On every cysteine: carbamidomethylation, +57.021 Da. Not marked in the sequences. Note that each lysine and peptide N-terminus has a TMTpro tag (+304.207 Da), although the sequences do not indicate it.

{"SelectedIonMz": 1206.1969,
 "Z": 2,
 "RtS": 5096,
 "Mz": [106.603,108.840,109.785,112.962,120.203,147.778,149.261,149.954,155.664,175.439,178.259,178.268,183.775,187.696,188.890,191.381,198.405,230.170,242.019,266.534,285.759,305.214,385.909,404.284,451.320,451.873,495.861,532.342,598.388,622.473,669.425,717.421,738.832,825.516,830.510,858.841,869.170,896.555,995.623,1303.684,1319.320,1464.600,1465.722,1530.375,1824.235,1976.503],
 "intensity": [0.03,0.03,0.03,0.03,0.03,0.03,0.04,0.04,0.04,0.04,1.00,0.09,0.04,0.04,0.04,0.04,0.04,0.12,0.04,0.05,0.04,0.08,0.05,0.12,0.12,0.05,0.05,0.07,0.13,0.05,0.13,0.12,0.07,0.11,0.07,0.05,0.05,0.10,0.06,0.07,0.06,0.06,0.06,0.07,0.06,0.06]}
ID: VQGGALEESQLVAGVAFK
Match probability: 99%
Precursor error: +3.1 ppm
Intensity explained: 31%
Cleavages seen: 11 of 17
From protein: T-complex protein 1 subunit eta (Cct7, P80313)
Residues the ladder does not order: G3-A5, E7-Q10, G14-V15
Labelled peaks: y1 451.320, y2 598.388, y3 669.425, y5 825.516, y6 896.555, y7 995.623, b1 404.284, b2 532.342, b5 717.421, b6 830.510, b10 1303.684, cleaved tag 305.214

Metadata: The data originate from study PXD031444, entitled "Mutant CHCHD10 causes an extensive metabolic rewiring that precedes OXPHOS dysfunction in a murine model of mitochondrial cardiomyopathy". Origin (species): Mus musculus. Sample conditions: material: heart. Proteins were digested with trypsin. Instrument: Orbitrap Fusion Lumos; fragmentation: HCD.